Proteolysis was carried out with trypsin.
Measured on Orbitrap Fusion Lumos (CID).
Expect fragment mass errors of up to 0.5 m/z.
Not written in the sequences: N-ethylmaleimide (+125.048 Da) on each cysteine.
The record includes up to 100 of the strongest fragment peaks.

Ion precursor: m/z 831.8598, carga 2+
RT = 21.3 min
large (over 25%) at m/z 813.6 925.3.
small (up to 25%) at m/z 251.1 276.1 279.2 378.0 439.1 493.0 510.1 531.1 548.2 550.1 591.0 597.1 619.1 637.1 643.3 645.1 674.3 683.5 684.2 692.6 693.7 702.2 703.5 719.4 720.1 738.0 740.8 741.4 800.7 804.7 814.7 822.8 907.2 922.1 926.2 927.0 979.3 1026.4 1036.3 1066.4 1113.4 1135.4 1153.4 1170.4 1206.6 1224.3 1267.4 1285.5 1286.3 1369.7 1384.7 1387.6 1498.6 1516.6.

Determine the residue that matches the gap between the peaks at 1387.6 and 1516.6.
The gap comes to 129.0. The residue that fits is glutamate (E), residue mass 129.0.

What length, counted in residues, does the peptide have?
Residue count: 16.

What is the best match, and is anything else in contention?
DYVDGSTPSGSSAYEK
Probability: 99%

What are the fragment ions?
{"a2": 251.1, "y2": 276.1, "b3": 378.0, "y3": 439.1, "b4": 493.0, "b5": 550.1, "y5": 597.1, "b6-18": 619.1, "b6": 637.1, "y13^2": 643.3, "y6": 684.2, "y14^2": 692.6, "b7-18": 720.1, "b7": 738.0, "y7": 741.4, "precursor-18^2": 822.8, "y9-18": 907.2, "y9": 925.3, "y9 isotope": 926.2, "b10": 979.3, "y10": 1026.4, "b11": 1066.4, "y11": 1113.4, "b12-18": 1135.4, "y12": 1170.4, "b13": 1224.3, "y13-18": 1267.4, "y13": 1285.5, "b14": 1387.6, "b15-18": 1498.6, "b15": 1516.6}